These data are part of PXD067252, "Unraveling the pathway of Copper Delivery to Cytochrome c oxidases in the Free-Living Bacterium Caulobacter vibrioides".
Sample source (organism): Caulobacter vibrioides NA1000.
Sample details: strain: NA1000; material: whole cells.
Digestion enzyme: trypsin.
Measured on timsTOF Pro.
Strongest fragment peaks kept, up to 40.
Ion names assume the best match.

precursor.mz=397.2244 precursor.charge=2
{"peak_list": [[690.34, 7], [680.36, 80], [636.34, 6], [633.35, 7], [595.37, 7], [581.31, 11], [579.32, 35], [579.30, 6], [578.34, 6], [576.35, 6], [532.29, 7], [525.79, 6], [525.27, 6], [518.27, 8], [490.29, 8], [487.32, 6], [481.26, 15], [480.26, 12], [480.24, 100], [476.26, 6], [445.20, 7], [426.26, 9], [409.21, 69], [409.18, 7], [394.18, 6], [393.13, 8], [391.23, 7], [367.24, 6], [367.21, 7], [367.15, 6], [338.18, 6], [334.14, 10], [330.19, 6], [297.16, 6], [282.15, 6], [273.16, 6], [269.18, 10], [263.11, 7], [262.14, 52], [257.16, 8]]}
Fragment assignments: 262.14 y2 +DK; 409.21 y3 +F; 480.24 y4 +A; 579.32 y5 +V; 680.36 y6 +T; 367.24 b4-H2O; 263.11 int. FD
Ranked matches: {"LTVAFDK": 0.99}
Calculated mass: 792.4382 Da; Precursor mass error: -4.9 ppm; Intensity explained: 59%; Cleavages seen: 5 of 6; Protein: DNA 3'-5' helicase (uvrD, A0A0H3C7U0); Position in protein: 785-791; Precursor neutral mass: 792.434 Da; Order taken from the database: D6-K7